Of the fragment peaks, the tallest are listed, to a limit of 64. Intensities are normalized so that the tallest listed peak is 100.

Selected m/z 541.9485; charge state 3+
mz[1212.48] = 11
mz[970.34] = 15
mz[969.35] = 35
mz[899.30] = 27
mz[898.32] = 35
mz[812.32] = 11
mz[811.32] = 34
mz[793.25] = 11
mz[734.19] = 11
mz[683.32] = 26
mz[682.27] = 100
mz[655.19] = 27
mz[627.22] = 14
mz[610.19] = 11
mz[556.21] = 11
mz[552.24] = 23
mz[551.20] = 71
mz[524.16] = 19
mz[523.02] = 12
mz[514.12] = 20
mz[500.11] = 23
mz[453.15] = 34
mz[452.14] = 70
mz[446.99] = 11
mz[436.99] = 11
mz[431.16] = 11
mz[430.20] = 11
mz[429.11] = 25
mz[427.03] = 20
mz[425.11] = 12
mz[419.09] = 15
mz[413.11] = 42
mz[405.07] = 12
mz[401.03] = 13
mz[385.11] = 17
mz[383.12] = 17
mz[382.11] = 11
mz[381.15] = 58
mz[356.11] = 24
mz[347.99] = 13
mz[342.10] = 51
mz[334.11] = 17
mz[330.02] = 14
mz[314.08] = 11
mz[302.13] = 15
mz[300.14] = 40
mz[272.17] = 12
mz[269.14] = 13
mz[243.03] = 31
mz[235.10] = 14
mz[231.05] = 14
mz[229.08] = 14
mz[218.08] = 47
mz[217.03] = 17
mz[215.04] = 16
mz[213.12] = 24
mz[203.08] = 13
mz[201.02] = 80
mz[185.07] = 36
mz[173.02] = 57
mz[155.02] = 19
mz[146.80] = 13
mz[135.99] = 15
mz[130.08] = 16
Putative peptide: AEVLEIASEMVAYAK (firm)
Elemental formula: C72H118N16O24S
Calculated monoisotopic mass: 1622.8226 Da
Mass error: +0.7 ppm
Cleavages seen: 11 of 14
Neutral mass: 1622.824 Da
Fragment annotation:
imm Y 135.99
a2 173.02
b2 201.02
y2 218.08
b3 300.14
y6^2 342.10
y3 381.15
y3 13C 382.11
a4 385.11
b4 413.11
y4 452.14
b5-H2O 524.16
y5 551.20
y5 13C 552.24
b6 655.19
y6 682.27
y6 13C 683.32
y7 811.32
y7 13C 812.32
y8 898.32
y9 969.35
y9 13C 970.34

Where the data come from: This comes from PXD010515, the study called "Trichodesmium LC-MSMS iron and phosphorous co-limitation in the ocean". Sampled organism(s): Trichodesmium erythraeum IMS101. Proteolysis: trypsin. Instrument of acquisition: Orbitrap Fusion. Fragment tolerance: 0.5 m/z.